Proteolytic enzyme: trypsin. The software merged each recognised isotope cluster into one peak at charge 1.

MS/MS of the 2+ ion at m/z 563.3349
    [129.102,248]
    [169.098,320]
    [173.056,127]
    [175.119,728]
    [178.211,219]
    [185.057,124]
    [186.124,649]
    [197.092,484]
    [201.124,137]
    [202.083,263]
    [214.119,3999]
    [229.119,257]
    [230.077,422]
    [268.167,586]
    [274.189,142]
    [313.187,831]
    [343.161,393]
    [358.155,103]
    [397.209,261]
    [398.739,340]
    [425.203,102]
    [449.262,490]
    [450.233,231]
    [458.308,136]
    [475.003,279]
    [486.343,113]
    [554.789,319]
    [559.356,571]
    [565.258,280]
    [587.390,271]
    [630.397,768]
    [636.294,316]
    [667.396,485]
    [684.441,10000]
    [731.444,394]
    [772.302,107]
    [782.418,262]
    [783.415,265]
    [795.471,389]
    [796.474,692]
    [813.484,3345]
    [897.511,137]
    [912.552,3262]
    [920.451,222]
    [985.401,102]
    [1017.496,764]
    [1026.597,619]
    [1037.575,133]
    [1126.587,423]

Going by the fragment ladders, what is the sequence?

Charge 2+ and m/z 563.3349 put the neutral mass of the precursor at 1124.655 Da.

We read the y series from the C-terminus, starting from water plus a proton (19.018):
y1 175.119: +156.101 = R
y2 274.189: +99.070 = V
y4 486.343: +212.154 = tentatively L/I + V, order unknown
y5 587.390: +101.047 = T
y6 684.441: +97.051 = P
y7 813.484: +129.043 = E
y8 912.552: +99.068 = V
y9 1026.597: +114.045 = N
What is left from the last y ion to MH+: 99.07 = V

The b series is read from the N-terminus and starts from a proton (1.007):
b2 214.119: +213.112 = tentatively G + R, or N + V, order unknown
b3 313.187: +99.068 = V

Sequence with mass gaps: VNVEPT(212.154 Da)VR.

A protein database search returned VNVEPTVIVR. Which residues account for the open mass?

VI weighs 212.152, for the gap of 212.154.
The peptide's calculated mass is 1124.655 Da.

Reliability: 99%
Fragment assignments: [(175.12, "y1"), (186.12, "a2"), (197.09, "b2-NH3"), (201.12, "int(TV)"), (214.12, "b2"), (229.12, "int(VE)"), (274.19, "y2"), (313.19, "b3"), (343.16, "int(NVE)"), (425.20, "b4-NH3"), (486.34, "y4"), (587.39, "y5"), (684.44, "y6"), (795.47, "y7-H2O"), (813.48, "y7"), (912.55, "y8"), (1026.60, "y9")]